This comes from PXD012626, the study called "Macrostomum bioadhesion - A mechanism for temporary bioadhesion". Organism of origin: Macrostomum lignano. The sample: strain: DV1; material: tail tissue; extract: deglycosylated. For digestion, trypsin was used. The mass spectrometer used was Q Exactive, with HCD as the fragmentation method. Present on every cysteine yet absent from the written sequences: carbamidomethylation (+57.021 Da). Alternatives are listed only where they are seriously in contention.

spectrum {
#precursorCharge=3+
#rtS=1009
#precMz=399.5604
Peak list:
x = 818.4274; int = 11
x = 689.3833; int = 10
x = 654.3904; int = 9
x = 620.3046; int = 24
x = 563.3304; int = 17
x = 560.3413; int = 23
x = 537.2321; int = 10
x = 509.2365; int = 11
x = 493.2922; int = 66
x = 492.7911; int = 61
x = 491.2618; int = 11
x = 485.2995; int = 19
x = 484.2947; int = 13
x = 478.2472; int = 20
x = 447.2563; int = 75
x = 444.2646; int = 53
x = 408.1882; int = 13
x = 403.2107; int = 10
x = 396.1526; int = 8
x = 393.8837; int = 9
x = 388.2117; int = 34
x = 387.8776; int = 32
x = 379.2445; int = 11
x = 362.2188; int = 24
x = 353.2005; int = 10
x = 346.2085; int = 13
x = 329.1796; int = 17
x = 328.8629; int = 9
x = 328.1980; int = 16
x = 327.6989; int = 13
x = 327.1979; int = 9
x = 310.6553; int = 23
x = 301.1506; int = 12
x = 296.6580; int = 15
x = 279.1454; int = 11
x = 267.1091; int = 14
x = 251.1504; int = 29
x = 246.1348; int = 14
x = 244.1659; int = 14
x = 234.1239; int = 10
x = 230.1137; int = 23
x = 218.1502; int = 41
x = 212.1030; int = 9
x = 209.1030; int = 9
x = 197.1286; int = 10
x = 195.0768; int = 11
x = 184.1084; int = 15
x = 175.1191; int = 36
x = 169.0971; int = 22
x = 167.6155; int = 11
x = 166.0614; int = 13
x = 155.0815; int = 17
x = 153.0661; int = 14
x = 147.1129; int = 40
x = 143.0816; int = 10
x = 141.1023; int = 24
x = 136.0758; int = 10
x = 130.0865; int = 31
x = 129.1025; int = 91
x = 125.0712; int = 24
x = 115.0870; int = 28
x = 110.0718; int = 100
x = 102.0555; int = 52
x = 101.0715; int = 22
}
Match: KIHEEITQAK
Estimated probability: 99%
Other candidates: none close
Modifications: none | Mass error: +2.7 ppm | Cleavages seen: 8 of 9 | Measured neutral mass: 1195.659 Da | Order not fixed by the main ion series: K1-I2
Fragment assignments:
147.1129	y1
218.1502	y2
346.2085	y3
447.2563	y4
560.3413	y5
689.3833	y6
818.4274	y7
478.2472	y8^2
379.2445	b3
129.1025	y1-18
130.0865	y1-17
328.1980	y3-18
329.1796	y3-17
362.2188	b3-17
491.2618	b4-17
246.1348	b4-17^2
620.3046	b5-17
310.6553	b5-17^2
393.8837	precursor-17^3
301.1506	int. TQA
396.1526	int. HEE
509.2365	int. IHEE
101.0715	immonium Q
102.0555	immonium E
110.0718	immonium H